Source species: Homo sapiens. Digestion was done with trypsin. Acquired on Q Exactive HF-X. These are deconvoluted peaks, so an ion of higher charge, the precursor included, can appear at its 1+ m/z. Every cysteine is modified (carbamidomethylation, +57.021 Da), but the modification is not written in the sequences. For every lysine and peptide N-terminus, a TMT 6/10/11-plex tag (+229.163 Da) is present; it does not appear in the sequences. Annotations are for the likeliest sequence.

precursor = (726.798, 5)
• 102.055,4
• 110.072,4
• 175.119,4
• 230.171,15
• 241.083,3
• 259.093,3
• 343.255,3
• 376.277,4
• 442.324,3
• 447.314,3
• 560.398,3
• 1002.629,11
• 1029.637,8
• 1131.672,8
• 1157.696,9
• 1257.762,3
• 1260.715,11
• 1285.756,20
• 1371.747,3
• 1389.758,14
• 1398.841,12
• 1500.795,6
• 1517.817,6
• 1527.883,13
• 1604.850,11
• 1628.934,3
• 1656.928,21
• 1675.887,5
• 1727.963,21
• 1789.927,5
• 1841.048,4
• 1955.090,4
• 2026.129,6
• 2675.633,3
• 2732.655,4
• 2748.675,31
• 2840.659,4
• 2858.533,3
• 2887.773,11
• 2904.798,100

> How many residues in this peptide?
It has 27 residues.

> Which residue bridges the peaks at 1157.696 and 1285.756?
Subtraction gives 128.060, which matches the residue mass of glutamine (Q) (128.059).

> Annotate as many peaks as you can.
immonium E (102.055), y1 (175.119), intact tag (230.171), int(EE-H2O) (241.083), int(EE) (259.093), b1 (343.255), y8 (1002.629), b5 (1029.637), y9 (1131.672), b6 (1157.696), a7 (1257.762), y10 (1260.715), b7 (1285.756), y11-H2O (1371.747), y11 (1389.758), b8 (1398.841), y12-NH3 (1500.795), y12 (1517.817), b9 (1527.883), y13 (1604.850), a10 (1628.934), b10 (1656.928), y14 (1675.887), b11 (1727.963), y15 (1789.927), b12 (1841.048), b13 (1955.090), b14 (2026.129)

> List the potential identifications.
- LEAEKQQLEEALNASQEEEGSLAAAKR [99%]

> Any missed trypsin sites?
The sequence shows 2: after K5 and K26.

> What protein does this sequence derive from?
Cingulin (CGN, Q9P2M7), residues 770 to 796.

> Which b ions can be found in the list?
b1, b5, b6, b7, b8, b9, b10, b11, b12, b13 and b14.

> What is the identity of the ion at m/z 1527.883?
Ion b9 is the peak at m/z 1527.883: the first 9 residues (LEAEKQQLE), charge 1+.